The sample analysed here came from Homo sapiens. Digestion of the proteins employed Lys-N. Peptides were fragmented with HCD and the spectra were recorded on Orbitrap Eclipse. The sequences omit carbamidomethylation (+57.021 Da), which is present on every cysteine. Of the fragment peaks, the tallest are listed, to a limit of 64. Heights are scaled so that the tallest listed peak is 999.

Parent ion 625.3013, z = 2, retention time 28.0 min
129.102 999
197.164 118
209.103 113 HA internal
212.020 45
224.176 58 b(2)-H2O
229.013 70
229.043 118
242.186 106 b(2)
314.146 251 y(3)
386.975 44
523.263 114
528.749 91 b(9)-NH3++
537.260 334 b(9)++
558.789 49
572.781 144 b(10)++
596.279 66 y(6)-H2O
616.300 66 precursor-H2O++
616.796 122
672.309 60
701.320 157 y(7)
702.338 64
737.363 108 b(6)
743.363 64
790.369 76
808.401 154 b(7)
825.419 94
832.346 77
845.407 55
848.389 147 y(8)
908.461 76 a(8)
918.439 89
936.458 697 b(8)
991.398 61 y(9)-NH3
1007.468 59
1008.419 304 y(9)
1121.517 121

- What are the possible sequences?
  KLCFSTAQHAS [confident]

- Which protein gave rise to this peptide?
  Heterogeneous nuclear ribonucleoprotein L (HNRNPL, P14866), residues 579 to 589.

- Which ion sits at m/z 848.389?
  The identity of the m/z 848.389 peak is y(8): the last 8 residues (FSTAQHAS), charge 1+.

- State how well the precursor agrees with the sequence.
  The theoretical value, m/z 625.3033, yields a relative error of -3.2 ppm.

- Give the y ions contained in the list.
  y3, y7, y8 and y9.